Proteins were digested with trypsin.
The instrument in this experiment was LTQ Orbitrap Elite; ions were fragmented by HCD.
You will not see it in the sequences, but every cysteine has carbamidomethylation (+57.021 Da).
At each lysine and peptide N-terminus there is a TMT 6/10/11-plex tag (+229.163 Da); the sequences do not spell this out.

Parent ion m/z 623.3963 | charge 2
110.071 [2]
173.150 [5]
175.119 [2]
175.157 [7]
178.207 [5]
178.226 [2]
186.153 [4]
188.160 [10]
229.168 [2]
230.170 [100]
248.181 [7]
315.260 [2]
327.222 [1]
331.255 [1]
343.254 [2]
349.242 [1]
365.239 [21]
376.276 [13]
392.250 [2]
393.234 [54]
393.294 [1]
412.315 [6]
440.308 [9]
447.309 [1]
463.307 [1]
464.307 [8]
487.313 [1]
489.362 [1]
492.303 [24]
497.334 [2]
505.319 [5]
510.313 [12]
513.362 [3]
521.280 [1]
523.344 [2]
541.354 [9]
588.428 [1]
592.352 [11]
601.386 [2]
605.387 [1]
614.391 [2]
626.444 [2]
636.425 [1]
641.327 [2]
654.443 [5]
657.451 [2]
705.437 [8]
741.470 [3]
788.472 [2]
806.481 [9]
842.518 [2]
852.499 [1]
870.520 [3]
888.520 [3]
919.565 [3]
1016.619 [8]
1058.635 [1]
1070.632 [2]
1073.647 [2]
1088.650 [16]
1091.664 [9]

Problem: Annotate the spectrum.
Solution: 376.276 y_1 +K; 505.319 y_2 +E; 592.352 y_3 +S; 705.437 y_4 +L; 806.481 y_5 +T; 919.565 y_6 +L; 327.222 b_1 +P; 440.308 b_2 +L; 541.354 b_3 +T; 654.443 b_4 +L; 741.470 b_5 +S; 870.520 b_6 +E; 487.313 y_2-H2O; 788.472 y_5-H2O; 523.344 b_3-H2O; 636.425 b_4-H2O; 852.499 b_6-H2O; 412.315 a_2; 513.362 a_3; 626.444 a_4; 842.518 a_6; 614.391 parent-H2O++; 230.170 tag ion

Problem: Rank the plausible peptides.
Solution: {"PLTLSEK": "near certain"}

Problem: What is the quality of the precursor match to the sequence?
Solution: Taking 623.3946 as the calculated m/z, the error equals +2.8 ppm.

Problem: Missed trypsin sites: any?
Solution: None were missed.

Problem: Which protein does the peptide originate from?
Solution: Aconitate hydratase, mitochondrial (Aco2, Q99KI0), residues 62 to 68.

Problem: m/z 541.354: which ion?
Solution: The peak at m/z 541.354 is assigned to b_3, which represents the first 3 residues (PLT), charge 1+.